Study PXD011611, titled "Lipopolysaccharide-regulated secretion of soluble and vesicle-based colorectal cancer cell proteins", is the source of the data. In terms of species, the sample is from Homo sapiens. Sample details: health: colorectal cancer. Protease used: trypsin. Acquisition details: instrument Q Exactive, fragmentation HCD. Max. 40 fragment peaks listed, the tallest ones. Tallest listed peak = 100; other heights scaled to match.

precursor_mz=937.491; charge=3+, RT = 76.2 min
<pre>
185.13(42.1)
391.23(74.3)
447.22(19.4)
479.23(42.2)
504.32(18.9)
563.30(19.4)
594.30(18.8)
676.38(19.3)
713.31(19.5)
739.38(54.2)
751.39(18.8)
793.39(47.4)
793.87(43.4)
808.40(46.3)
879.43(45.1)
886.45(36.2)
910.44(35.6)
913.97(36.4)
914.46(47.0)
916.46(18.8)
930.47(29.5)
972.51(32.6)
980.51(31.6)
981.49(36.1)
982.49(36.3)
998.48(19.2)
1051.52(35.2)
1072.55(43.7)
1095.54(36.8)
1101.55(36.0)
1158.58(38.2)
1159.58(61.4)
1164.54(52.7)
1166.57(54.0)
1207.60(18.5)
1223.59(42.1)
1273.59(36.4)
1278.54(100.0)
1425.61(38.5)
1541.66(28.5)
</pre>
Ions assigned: no assignments
Peptide: SPLQELYNPIQLELSNTAVLHQM(ox)R - weak